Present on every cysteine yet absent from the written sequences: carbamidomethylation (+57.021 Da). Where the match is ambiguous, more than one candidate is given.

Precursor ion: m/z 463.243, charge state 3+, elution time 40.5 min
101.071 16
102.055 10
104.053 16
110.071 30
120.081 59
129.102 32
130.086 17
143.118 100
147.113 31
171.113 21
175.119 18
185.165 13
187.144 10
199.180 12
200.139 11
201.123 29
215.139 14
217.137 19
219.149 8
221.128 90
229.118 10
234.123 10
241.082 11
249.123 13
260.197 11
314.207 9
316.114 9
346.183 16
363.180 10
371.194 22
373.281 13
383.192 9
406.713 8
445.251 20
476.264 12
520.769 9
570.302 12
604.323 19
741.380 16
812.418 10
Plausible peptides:
#1 TFVDLAHQLGMR | 0.99
Formula: C61H98N18O17S
Bond coverage: 8 of 11
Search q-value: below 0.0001
Protein match: Alpha-amylase (malS, B6EGT4)
Taxon: Aliivibrio salmonicida
Precursor neutral mass: 1386.707 Da
Order taken from the database: T1-F2, D4-L5, G10-M11
Fragment assignments: {"y1 +R": 175.119, "y3 +GM": 363.180, "y4 +L": 476.264, "y5 +Q": 604.323, "y6 +H": 741.380, "y6^2+": 371.194, "y7 +A": 812.418, "y7^2+": 406.713, "y9^2+ +DL": 520.769, "y10^2+ +V": 570.302, "b2 +TF": 249.123, "a2": 221.128, "int(LG-28)": 143.118, "int(LG)": 171.113, "int(DL-28)": 201.123, "int(DL)": 229.118, "immonium Q": 101.071, "immonium M": 104.053, "immonium H": 110.071, "immonium F": 120.081}

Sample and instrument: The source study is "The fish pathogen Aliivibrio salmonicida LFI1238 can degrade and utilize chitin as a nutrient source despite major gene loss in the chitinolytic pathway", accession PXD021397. The analysed material came from Aliivibrio salmonicida LFI1238. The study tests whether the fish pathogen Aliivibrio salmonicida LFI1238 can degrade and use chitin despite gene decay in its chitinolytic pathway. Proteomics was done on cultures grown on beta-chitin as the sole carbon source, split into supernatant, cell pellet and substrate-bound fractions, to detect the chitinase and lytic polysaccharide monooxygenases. Sample details: strain: LFI1238; medium: minimal medium with 1% beta-chitin as sole carbon source; time: mid-exponential phase. The enzyme used for digestion was trypsin. Measured on Q Exactive (HCD).